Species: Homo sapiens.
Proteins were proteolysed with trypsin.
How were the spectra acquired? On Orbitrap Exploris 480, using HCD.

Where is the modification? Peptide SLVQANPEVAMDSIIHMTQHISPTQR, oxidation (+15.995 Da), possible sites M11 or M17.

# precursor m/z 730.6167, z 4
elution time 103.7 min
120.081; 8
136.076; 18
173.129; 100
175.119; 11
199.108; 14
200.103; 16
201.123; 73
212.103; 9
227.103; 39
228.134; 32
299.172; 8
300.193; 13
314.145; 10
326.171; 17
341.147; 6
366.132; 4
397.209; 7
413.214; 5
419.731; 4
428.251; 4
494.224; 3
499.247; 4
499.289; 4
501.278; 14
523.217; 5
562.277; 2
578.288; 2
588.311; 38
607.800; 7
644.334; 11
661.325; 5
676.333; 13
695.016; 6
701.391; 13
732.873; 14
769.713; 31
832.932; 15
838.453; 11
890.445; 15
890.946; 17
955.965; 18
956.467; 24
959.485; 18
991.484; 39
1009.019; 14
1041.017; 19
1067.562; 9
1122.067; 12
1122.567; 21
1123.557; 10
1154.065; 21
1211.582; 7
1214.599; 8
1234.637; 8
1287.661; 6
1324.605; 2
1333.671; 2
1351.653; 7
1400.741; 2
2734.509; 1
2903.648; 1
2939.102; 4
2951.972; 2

The peptide is SLVQANPEVAMDSIIHM[+15.9949]TQHISPTQR, with the modification on M17. It is M17, and not M11, that fits y12²⁺ at 732.873, y14²⁺ at 832.932 and y15²⁺ at 890.445.

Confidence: 0.99
Identified fragments: 175.119 y1 | 501.278 y4 | 588.311 y5 | 701.391 y6 | 838.453 y7 | 419.731 y7²⁺ | 1067.562 y9 | 1214.599 y10 | 607.800 y10²⁺ | 1351.653 y11 | 676.333 y11²⁺ | 732.873 y12²⁺ | 832.932 y14²⁺ | 890.445 y15²⁺ | 955.965 y16²⁺ | 991.484 y17²⁺ | 661.325 y17³⁺ | 1041.017 y18²⁺ | 1154.065 y20²⁺ | 769.713 y20³⁺ | 201.123 b2 | 300.193 b3 | 428.251 b4 | 499.289 b5 | 1287.661 y11-CH4SO | 644.334 y11-CH4SO²⁺ | 1400.741 y12-CH4SO | 959.485 y17-CH4SO²⁺ | 1009.019 y18-CH4SO²⁺ | 1122.067 y20-CH4SO²⁺ | 1122.567 b11-H2O | 173.129 a2 | 199.108 internal PT | 200.103 internal QA | 212.103 internal NP | 227.103 internal PE | 228.134 internal VQ | 299.172 internal VQA | 314.145 internal QAN | 326.171 internal PEV | 341.147 internal NPE | 397.209 internal PEVA | 413.214 internal VQAN | 890.946 y15²⁺+i | 956.467 y16²⁺+i